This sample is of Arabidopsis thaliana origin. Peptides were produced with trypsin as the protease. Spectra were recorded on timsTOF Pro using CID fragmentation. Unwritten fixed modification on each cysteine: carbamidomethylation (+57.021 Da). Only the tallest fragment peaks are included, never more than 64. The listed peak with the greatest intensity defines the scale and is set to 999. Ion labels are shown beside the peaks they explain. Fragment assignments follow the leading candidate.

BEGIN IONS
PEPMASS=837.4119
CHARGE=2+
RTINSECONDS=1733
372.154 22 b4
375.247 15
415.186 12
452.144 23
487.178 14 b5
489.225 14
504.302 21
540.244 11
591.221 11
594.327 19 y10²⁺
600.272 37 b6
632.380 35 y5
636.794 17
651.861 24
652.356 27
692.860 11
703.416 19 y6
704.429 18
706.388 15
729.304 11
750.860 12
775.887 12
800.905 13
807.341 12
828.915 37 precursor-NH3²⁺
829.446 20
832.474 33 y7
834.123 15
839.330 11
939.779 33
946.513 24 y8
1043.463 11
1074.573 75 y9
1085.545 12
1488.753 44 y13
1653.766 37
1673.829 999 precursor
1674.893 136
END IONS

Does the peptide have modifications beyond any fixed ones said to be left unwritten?
No, there is none to report.

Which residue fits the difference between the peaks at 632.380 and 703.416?
The gap is 71.036, which matches alanine (A), residue mass 71.037.

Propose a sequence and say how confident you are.
* GQADDIQNEAKELSR: 0.99

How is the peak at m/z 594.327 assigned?
Ion: y10²⁺. m/z: 594.327. Corresponds to the last 10 residues (IQNEAKELSR), charge 2+.

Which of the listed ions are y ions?
y5, y6, y7, y8, y9, y10 and y13.